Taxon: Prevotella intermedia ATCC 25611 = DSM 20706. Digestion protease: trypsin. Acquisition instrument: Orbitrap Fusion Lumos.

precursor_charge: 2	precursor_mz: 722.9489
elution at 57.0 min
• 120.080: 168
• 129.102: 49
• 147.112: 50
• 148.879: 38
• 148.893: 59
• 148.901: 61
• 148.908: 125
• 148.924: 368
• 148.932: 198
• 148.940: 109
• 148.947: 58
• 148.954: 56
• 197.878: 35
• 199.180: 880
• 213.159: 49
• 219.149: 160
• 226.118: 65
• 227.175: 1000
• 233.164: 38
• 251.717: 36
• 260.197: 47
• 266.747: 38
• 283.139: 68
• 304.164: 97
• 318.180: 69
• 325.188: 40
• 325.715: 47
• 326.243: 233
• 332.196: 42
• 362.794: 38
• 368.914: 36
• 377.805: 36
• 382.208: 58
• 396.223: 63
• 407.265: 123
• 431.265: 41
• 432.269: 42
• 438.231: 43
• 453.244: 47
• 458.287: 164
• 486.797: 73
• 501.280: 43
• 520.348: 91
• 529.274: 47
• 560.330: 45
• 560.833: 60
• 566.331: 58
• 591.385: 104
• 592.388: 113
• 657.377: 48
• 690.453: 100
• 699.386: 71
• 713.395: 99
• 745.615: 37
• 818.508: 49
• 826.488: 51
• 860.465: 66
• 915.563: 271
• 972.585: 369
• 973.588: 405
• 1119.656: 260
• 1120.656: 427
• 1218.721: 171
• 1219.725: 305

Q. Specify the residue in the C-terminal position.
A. K = lysine.

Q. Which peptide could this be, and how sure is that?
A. LIVFGPQVAIFLK (prob. 0.99)

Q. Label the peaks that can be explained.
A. y1 +K (147.112), y2 +L (260.197), y3 +F (407.265), y4 +I (520.348), y5 +A (591.385), y6 +V (690.453), y7 +Q (818.508), y8 +P (915.563), y8++ (458.287), y9 +G (972.585), y9++ (486.797), y10 +F (1119.656), y10++ (560.330), y11 +V (1218.721), b2 +LI (227.175), b3 +V (326.243), y1-H2O (129.102), a2 (199.180), internal-IV (213.159), internal-PQ (226.118), internal-GPQ (283.139), internal-VFG (304.164), internal-PQV (325.188), internal-AIF (332.196), internal-GPQV (382.208), internal-PQVA (396.223), internal-VAIF (431.265), imm. F (120.080), y10++ isotope (560.833), y9 isotope (973.588)

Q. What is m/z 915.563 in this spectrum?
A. The ion observed at m/z 915.563 is y8. It represents the last 8 residues (PQVAIFLK), charge 1+.